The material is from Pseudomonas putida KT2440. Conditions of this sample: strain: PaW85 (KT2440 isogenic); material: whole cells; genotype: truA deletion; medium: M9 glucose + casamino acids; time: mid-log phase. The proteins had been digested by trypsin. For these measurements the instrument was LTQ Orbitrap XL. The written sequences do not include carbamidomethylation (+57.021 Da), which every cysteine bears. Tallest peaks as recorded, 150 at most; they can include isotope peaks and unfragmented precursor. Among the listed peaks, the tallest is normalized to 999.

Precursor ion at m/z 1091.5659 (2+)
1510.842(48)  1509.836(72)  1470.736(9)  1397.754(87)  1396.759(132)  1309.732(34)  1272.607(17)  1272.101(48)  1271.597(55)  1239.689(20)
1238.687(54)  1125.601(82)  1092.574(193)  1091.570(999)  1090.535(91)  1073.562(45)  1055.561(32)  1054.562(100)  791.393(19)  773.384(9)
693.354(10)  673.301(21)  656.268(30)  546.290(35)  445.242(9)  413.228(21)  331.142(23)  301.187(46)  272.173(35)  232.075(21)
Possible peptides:
* CAVDNLLSALAGERPVNLVNG (high, 90%)
Elemental formula: C92H156N28O31S | Monoisotopic mass: 2181.1212 Da | Precursor mass error: -1.8 ppm | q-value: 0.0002 | Neutral mass: 2181.117 Da
Fragment ions: 1054.562 is y_10, 1125.601 is y_11, 1238.687 is y_12, 1309.732 is y_13, 1396.759 is y_14, 1509.836 is y_15, 232.075 is b_2, 331.142 is b_3, 673.301 is b_6, 1470.736 is b_14, 656.268 is b_6-17, 1091.570 is parent^2, 1055.561 is y_10 isotope, 1239.689 is y_12 isotope, 1397.754 is y_14 isotope, 1510.842 is y_15 isotope